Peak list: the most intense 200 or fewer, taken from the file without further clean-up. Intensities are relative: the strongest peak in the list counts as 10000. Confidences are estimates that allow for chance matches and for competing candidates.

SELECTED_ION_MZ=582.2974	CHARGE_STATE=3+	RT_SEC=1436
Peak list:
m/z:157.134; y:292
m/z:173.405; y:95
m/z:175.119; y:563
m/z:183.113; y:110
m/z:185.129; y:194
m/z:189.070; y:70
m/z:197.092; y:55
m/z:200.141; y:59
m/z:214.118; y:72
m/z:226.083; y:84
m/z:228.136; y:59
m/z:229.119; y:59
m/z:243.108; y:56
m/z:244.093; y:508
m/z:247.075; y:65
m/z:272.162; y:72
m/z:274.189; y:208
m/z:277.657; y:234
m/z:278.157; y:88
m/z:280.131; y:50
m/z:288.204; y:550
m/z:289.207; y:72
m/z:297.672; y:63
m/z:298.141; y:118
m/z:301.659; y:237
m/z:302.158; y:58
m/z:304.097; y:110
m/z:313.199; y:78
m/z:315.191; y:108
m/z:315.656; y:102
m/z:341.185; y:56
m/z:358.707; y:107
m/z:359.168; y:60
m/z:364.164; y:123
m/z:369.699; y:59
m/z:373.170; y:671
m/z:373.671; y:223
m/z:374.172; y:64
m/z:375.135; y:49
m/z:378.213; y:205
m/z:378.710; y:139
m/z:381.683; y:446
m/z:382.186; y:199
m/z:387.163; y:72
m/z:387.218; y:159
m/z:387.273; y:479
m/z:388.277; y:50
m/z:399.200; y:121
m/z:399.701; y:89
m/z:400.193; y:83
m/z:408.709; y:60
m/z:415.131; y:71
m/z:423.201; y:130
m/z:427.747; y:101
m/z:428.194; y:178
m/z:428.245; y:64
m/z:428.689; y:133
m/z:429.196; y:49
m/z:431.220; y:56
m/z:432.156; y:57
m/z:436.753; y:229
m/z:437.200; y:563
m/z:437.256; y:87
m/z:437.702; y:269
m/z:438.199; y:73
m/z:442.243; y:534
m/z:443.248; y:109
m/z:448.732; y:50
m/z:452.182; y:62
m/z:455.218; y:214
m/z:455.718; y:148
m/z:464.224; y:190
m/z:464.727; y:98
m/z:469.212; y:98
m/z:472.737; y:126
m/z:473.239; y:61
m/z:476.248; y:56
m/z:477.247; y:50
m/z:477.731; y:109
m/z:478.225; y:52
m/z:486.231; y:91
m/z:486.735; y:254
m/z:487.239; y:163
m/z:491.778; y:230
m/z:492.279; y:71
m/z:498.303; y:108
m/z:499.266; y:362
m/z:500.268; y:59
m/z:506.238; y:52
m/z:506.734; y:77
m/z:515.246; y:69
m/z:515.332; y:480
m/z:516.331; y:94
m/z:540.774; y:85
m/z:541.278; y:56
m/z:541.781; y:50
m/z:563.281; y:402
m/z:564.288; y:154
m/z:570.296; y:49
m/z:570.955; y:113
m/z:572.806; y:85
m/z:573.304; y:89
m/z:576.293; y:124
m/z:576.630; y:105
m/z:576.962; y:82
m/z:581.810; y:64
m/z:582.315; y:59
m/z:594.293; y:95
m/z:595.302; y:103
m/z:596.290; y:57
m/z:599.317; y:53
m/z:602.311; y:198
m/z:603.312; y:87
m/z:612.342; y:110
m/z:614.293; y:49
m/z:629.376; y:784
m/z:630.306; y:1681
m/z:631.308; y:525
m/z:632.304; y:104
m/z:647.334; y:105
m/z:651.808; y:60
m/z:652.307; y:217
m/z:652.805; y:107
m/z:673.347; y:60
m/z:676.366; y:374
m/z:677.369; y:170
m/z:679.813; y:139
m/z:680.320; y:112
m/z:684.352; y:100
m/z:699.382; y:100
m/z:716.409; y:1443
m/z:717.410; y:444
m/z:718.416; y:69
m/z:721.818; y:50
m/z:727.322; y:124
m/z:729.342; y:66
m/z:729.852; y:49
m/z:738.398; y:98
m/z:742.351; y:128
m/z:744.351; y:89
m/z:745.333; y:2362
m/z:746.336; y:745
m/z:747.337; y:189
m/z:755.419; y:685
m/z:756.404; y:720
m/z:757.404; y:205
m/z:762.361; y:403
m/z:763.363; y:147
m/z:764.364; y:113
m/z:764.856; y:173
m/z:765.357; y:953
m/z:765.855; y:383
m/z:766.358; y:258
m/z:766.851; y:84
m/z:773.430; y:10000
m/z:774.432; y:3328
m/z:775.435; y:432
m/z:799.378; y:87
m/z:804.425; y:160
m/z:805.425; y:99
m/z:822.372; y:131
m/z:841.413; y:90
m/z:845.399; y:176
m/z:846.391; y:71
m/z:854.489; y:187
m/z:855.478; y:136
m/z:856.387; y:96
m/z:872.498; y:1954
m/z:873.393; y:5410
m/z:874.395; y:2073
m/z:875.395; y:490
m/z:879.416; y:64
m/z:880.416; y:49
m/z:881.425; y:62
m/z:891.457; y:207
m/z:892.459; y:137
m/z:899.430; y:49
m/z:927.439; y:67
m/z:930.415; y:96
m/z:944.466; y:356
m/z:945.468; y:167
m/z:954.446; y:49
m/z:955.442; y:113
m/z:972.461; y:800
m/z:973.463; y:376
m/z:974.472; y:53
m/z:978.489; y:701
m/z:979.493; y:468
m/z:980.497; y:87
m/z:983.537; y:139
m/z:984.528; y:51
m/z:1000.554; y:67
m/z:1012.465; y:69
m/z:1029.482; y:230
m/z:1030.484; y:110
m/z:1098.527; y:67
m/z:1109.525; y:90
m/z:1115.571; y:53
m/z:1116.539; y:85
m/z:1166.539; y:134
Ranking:
* GRVEGMDQVGSNQVIR (prob. 99%)
Mods: none
Theoretical neutral mass: 1743.8686 Da
Share of listed intensity explained: 77%
Bond coverage: 13 of 15
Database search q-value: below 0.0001
Protein match: Elongation factor G (fusA2, A0A0D8FXL9)
Residues: 630-645
Taxon: Ferrimicrobium acidiphilum
Measured neutral mass: 1743.870 Da
Residues the ladder does not order: G1-V3
Peak annotations: 175.119 -> y1, 189.070 -> int(GM), 200.141 -> int(QV-CO), 228.136 -> int(QV), 229.119 -> int(VE), 243.108 -> int(NQ), 244.093 -> int(DQ), 247.075 -> int(MD), 288.204 -> y2, 289.207 -> y2+i, 304.097 -> int(GMD), 313.199 -> b3, 315.191 -> y5^2, 315.656 -> b6^2, 358.707 -> y6^2, 364.164 -> b7-H2O^2, 373.170 -> b7^2, 373.671 -> b7^2+i, 374.172 -> b7^2+2i, 375.135 -> int(MDQ), 378.213 -> y7-H2O^2, 378.710 -> y7-NH3^2, 387.163 -> int(GSNQ), 387.218 -> y7^2, 387.273 -> y3, 388.277 -> y3+i, 427.747 -> y8-H2O^2, 428.194 -> b8-H2O^2, 428.245 -> y8-H2O^2+i, 428.689 -> b8-NH3^2, 432.156 -> int(GMDQ), 436.753 -> y8^2, 437.200 -> b8^2, 437.256 -> y8^2+i, 437.702 -> b8^2+i, 438.199 -> b8^2+2i, 442.243 -> b4, 443.248 -> b4+i, 477.731 -> b9-H2O^2, 478.225 -> b9-NH3^2, 486.735 -> b9^2, 487.239 -> b9^2+i, 491.778 -> y9-H2O^2, 492.279 -> y9-H2O^2+i, 498.303 -> y4-NH3, 499.266 -> b5, 500.268 -> b5+i, 506.238 -> b10-H2O^2, 506.734 -> b10-NH3^2, 515.246 -> b10^2, 515.332 -> y4, 516.331 -> y4+i, 576.293 -> precursor-H2O^3, 576.630 -> precursor-H2O^3+i, 576.962 -> precursor-H2O^3+2i, 602.311 -> a6, 603.312 -> a6+i, 629.376 -> y5, 630.306 -> b6, 631.308 -> b6+i, 679.813 -> b13^2, 680.320 -> b13^2+i, 699.382 -> y6-NH3, 716.409 -> y6, 717.410 -> y6+i, 718.416 -> y6+2i, 727.322 -> b7-H2O, 729.342 -> b14^2, 745.333 -> b7, 746.336 -> b7+i, 747.337 -> b7+2i, 755.419 -> y7-H2O, 756.404 -> y7-NH3, 757.404 -> y7-NH3+i, 773.430 -> y7, 774.432 -> y7+i, 775.435 -> y7+2i, 845.399 -> a8, 854.489 -> y8-H2O, 855.478 -> y8-NH3, 872.498 -> y8, 873.393 -> b8, 874.395 -> b8+i, 875.395 -> b8+2i, 944.466 -> a9, 945.468 -> a9+i, 954.446 -> b9-H2O, 955.442 -> b9-NH3, 972.461 -> b9, 973.463 -> b9+i, 974.472 -> b9+2i, 983.537 -> y9-NH3, 1000.554 -> y9, 1012.465 -> b10-NH3, 1029.482 -> b10, 1030.484 -> b10+i

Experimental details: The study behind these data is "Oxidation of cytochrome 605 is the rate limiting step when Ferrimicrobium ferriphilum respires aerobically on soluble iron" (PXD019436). The sample was prepared from Ferrimicrobium acidiphilum DSM 19497. Sample conditions: strain: DSM 19497; material: cells. Digestion of the proteins employed trypsin. Run on Orbitrap Fusion, fragmented with HCD.